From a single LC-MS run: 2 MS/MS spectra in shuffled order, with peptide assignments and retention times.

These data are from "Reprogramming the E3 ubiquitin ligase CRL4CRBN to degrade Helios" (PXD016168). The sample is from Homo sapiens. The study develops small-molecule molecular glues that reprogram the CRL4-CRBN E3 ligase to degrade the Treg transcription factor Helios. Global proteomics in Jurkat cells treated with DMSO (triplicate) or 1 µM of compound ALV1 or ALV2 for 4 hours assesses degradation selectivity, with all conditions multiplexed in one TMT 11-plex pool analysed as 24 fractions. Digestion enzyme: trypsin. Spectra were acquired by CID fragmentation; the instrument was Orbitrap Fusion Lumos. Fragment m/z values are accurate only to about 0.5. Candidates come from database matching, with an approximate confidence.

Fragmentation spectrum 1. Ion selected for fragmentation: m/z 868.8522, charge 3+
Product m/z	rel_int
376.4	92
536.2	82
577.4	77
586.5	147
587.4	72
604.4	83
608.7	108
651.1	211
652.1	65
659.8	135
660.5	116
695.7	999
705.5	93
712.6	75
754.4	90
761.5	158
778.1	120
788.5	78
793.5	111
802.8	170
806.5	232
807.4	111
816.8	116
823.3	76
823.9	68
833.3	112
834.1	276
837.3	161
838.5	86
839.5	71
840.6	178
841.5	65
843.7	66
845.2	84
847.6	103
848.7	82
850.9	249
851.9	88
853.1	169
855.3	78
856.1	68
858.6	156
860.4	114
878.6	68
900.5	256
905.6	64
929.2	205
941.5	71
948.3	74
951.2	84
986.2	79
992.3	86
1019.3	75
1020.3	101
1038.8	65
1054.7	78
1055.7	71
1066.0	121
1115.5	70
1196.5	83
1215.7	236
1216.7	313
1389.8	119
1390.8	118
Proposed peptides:
1. [TMT6plex]-K[TMT6plex]PGMVVTFAPVNVTTEVK[TMT6plex] (prob. 99%)
Labelled peaks:
y1	376.4
b6++	536.2
b7++ or y3-H2O	586.5
y3	604.4
y9++	608.7
b9++	695.7
y4	705.5
y5-H2O	788.5
b11++	793.5
y5	806.5
y5 isotope	807.4
b12++	850.9
b13++	900.5
y6	905.6
b14-H2O++	941.5
b15-H2O++	992.3
b16++	1066.0
b17++	1115.5
y9	1215.7
b9	1389.8
b9 isotope	1390.8
Eluted at 156.9 min

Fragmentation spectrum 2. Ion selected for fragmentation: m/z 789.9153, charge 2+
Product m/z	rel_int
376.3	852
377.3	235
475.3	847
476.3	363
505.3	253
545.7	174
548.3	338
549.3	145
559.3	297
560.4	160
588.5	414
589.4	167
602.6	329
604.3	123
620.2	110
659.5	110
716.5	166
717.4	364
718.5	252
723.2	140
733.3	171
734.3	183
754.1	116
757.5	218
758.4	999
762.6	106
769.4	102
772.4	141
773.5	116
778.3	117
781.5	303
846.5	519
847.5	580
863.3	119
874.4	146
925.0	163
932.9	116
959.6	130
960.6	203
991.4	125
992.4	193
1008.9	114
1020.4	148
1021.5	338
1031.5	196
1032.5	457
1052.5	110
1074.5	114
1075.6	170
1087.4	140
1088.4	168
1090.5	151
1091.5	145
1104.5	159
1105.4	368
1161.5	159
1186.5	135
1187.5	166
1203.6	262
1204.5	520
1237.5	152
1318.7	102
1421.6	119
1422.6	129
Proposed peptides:
1. FNDQDIEEIVK[TMT6plex] (prob. 99%)
Labelled peaks:
y1	376.3
y1 isotope	377.3
y2	475.3
y2 isotope	476.3
b4	505.3
y3	588.5
y3 isotope	589.4
b5	620.2
y9++	659.5
y10++	716.5
y4	717.4
b6	733.3
y5	846.5
y6	959.6
b8	991.4
y7	1074.5
b9-NH3	1087.4
b9	1104.5
b10-NH3	1186.5
b10	1203.6
Eluted at 104.4 min